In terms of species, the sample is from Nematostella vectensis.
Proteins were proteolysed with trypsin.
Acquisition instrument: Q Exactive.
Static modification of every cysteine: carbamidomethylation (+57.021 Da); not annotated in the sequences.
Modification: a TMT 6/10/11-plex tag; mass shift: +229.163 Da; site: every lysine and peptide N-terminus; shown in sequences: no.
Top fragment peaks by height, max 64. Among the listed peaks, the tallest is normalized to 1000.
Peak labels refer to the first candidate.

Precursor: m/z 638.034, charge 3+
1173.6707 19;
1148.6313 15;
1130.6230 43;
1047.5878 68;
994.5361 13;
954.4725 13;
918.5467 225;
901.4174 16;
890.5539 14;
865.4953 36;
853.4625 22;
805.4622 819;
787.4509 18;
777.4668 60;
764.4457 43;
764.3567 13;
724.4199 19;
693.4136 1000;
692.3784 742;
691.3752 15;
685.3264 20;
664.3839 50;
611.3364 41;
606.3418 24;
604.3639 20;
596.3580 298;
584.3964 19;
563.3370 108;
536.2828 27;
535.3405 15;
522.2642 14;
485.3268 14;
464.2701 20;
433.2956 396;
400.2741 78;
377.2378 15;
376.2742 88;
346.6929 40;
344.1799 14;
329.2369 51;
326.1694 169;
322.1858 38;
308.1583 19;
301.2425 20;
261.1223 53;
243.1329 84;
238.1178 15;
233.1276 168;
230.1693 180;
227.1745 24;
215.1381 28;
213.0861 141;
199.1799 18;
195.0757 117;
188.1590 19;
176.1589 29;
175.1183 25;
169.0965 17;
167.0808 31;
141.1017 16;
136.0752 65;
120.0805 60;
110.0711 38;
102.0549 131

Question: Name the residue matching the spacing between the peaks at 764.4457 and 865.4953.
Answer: The step is 101.0496; threonine (T) has residue mass 101.0477 and matches it.

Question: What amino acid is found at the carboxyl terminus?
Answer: Lysine, i.e. K.

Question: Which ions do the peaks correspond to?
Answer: y1 at 376.2742, y2 at 433.2956, y3 at 596.3580, y4 at 693.4136, y5 at 764.4457, y6 at 865.4953, y7 at 994.5361, b1 at 329.2369, b2 at 400.2741, b3 at 563.3370, b4 at 692.3784, b5 at 805.4622, b6 at 918.5467, b7 at 1047.5878, b8 at 1148.6313, b5-H2O at 787.4509, b8-H2O at 1130.6230, a1 at 301.2425, a3 at 535.3405, a4 at 664.3839, a5 at 777.4668, a6 at 890.5539, internal AP-CO at 141.1017, internal AP at 169.0965, internal IL-CO at 199.1799, internal EI-CO at 215.1381, internal IL at 227.1745, internal PY-CO at 233.1276, internal EI at 243.1329, internal PY at 261.1223, internal LET-H2O at 326.1694, internal LET at 344.1799, imm. E at 102.0549, imm. Y at 136.0752, whole tag at 230.1693

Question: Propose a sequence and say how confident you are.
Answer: {"VAYEILETAPYGK": 0.99}

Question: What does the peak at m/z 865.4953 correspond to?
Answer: The peak at m/z 865.4953 is assigned to y6, which represents the last 6 residues (TAPYGK), charge 1+.